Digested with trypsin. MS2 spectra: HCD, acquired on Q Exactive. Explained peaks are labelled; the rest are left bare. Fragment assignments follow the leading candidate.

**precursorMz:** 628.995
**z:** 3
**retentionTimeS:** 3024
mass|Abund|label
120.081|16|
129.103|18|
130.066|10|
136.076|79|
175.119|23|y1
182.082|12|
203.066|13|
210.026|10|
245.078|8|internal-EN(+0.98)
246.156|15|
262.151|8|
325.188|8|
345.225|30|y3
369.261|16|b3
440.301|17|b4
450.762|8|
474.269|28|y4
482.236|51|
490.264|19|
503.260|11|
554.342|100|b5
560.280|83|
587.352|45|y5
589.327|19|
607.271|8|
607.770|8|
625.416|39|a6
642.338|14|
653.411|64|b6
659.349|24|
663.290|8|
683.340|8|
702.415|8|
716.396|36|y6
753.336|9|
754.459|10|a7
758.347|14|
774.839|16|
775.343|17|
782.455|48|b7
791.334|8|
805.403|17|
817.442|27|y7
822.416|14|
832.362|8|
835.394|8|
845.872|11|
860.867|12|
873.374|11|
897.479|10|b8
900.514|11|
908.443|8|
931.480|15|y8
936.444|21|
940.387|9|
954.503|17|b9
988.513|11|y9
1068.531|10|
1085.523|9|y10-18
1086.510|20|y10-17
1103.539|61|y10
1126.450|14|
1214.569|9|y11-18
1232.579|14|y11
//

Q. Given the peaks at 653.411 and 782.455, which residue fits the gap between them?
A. Gap 129.044: glutamate (E), residue mass 129.043.

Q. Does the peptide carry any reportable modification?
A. Yes. Reportable: deamidation on N8.

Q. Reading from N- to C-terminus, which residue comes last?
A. Arginine (R).

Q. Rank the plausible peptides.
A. RLVANVEN(+0.98)GNTELEGLR
Match probability: 99%
Runners-up: n/a

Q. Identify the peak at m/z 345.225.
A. Peak at m/z 345.225, assigned y3: the last 3 residues (GLR), charge 1+.

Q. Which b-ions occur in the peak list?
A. b3, b4, b5, b6, b7, b8 and b9.